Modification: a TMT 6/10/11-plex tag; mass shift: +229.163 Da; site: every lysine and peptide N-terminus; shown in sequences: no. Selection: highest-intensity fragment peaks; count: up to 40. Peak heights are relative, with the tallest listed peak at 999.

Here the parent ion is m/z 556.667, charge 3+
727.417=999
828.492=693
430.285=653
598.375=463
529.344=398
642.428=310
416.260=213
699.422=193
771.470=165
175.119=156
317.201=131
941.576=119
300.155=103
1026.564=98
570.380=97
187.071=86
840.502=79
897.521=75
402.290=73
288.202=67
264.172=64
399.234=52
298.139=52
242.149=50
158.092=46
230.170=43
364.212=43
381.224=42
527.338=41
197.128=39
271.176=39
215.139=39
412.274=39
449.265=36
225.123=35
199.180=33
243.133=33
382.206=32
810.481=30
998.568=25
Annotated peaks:
* 175.119 = y1 +R
* 288.202 = y2 +L
* 416.260 = y3 +Q
* 529.344 = y4 +I
* 642.428 = y5 +L
* 771.470 = y6 +E
* 828.492 = y7 +G
* 941.576 = y8 +L
* 381.224 = y10^3 +AE
* 317.201 = b1 +S
* 430.285 = b2 +L
* 527.338 = b3 +P
* 598.375 = b4 +A
* 727.417 = b5 +E
* 840.502 = b6 +L
* 897.521 = b7 +G
* 1026.564 = b8 +E
* 158.092 = y1-NH3
* 271.176 = y2-NH3
* 399.234 = y3-NH3
* 810.481 = y7-H2O
* 412.274 = b2-H2O
* 402.290 = a2
* 570.380 = a4
* 699.422 = a5
* 998.568 = a8
* 187.071 = int GE
* 215.139 = int EL-CO
* 225.123 = int EL-H2O
* 242.149 = int IQ
* 243.133 = int EL
* 298.139 = int PAE
* 300.155 = int ELG
* 230.170 = intact tag
Plausible peptides:
1. SLPAELGELIQLR	0.99
Modifications: only the fixed ones; Molecular formula: C72[13C]4H131N18[15N]O22; Share of listed intensity explained: 96%; Protein match: poly(A)-specific ribonuclease (twin, Q8IMX1); Residues: 111-123

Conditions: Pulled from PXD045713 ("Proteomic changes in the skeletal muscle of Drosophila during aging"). The analysed material came from Drosophila melanogaster. Sample details: run type: fraction series; strain: w1118; material: thorax (skeletal muscle), male; mixed conditions: age 1 week and 8 weeks; fraction: 1. The peptides result from digestion with trypsin. For these measurements the instrument was Orbitrap Fusion and fragmentation was done by HCD.